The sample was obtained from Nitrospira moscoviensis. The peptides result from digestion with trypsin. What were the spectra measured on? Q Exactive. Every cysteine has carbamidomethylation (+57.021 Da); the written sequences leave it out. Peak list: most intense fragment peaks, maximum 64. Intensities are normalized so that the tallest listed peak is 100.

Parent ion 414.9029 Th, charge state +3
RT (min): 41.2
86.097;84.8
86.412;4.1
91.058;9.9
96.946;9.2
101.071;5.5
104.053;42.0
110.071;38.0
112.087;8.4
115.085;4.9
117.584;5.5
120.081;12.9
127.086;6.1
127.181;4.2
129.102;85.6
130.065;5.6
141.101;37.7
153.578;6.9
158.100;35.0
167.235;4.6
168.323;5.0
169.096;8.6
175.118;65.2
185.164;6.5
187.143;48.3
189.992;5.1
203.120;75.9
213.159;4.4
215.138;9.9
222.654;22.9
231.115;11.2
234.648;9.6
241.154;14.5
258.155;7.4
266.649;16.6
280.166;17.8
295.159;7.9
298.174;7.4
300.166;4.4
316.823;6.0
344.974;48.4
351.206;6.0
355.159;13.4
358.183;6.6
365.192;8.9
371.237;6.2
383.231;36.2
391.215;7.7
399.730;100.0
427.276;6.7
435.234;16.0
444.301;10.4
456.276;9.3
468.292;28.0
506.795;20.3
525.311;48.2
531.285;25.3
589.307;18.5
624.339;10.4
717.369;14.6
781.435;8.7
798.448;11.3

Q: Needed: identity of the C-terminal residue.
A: Residue: arginine (R).

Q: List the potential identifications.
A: MVTLPAADIRR - 99%

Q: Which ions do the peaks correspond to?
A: 399.730 y7^2, 86.097 immonium L/I, 203.120 a2, 175.118 y1, 187.143 internal-TL-28, 104.053 immonium M, 141.101 internal-PA-28, 222.654 y3^2, 506.795 y9^2, 280.166 y4^2, 355.159 internal-PAAD, 798.448 y7, 231.115 b2, 444.301 y3, 624.339 internal-PAADIR, 215.138 internal-TL, 456.276 y8^2, 781.435 y7-17, 169.096 internal-PA, 112.087 immonium R-17, 391.215 y7-17^2, 427.276 y3-17, 351.206 y6^2

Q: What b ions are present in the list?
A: b2.

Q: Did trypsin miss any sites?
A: The peptide has 1, after R10.

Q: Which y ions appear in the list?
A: y1, y3, y4, y6, y7, y8 and y9.

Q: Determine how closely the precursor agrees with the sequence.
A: The error is -3.7 ppm, given a calculated m/z of 414.9044.